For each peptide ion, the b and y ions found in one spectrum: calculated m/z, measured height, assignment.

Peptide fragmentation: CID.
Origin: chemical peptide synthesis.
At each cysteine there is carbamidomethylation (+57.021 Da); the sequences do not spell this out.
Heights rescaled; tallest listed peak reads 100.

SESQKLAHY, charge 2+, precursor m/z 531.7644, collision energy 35
182.081 6 y_1
217.082 29 b_2
304.114 5 b_3
319.140 32 y_2
372.698 3 b_7^2
380.211 2 y_6^2
390.177 16 y_3
423.727 100 y_7^2
432.173 26 b_4
441.227 90 b_8^2
488.248 6 y_8^2
503.261 24 y_4
560.267 4 b_5
631.356 28 y_5
673.352 11 b_6
744.389 32 b_7
759.415 9 y_6
846.447 43 y_7
881.448 10 b_8

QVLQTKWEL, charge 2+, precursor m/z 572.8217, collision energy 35
228.134 7 b_2
261.145 4 y_2
288.163 3 y_4^2
341.218 7 b_3
402.716 4 y_6^2
442.753 9 b_7^2
447.224 6 y_3
459.258 23 y_7^2
469.277 16 b_4
507.274 100 b_8^2
508.792 9 y_8^2
676.366 23 y_5
698.420 5 b_6
804.425 13 y_6
884.499 14 b_7
917.509 22 y_7
1013.541 9 b_8
1016.578 2 y_8

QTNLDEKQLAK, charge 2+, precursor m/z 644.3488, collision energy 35
218.150 21 y_2
230.114 14 b_2
331.234 14 y_3
344.156 7 b_3
457.241 10 b_4
459.293 24 y_4
472.774 21 y_8^2
479.235 7 b_8^2
529.796 48 y_9^2
535.777 3 b_9^2
571.296 38 b_10^2
572.267 28 b_5
580.320 55 y_10^2
587.388 59 y_5
701.310 31 b_6
716.430 100 y_6
829.405 7 b_7
831.457 79 y_7
944.541 28 y_8
957.464 7 b_8
1058.584 45 y_9
1070.548 17 b_9
1141.585 31 b_10
1159.632 10 y_10

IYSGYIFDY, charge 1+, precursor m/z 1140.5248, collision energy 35
421.208 16 b_4
444.177 5 y_3
557.261 10 y_4
584.271 41 b_5
697.356 74 b_6
720.324 4 y_5
777.345 4 y_6
844.424 51 b_7
864.377 27 y_7
959.451 100 b_8
1027.441 4 y_8

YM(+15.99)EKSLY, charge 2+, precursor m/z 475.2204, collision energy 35
182.081 76 y_1
295.165 7 y_2
311.106 20 b_2
382.197 1 y_3
384.683 15 b_6^2
393.689 6 y_6^2
440.149 8 b_3
510.292 8 y_4
568.244 6 b_4
639.335 68 y_5
655.276 14 b_5
768.360 100 b_6
786.370 12 y_6

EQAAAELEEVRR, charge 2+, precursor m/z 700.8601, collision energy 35
258.108 3 b_2
329.146 3 b_3
331.220 2 y_2
400.183 2 b_4
401.233 15 y_6^2
430.288 21 y_3
465.754 1 y_7^2
471.220 3 b_5
501.272 8 y_8^2
536.791 13 y_9^2
559.331 24 y_4
572.309 25 y_10^2
600.262 6 b_6
636.339 100 y_11^2
688.374 6 y_5
713.346 2 b_7
801.458 28 y_6
842.389 6 b_8
930.500 6 y_7
971.432 5 b_9
1001.537 6 y_8
1072.575 4 y_9
1143.612 3 y_10
1226.601 28 b_11

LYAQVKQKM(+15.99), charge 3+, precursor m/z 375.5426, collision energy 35
166.053 2 y_1
277.155 9 b_2
348.192 7 b_3
424.737 100 y_7^2
480.287 2 b_8^2
506.268 64 y_8^2

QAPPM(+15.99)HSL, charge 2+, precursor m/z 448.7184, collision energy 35
200.103 7 b_2
219.134 2 y_2
349.171 100 y_6^2
356.193 2 y_3
383.171 8 b_7^2
384.689 2 y_7^2
503.228 2 y_4
600.281 13 y_5
697.334 21 y_6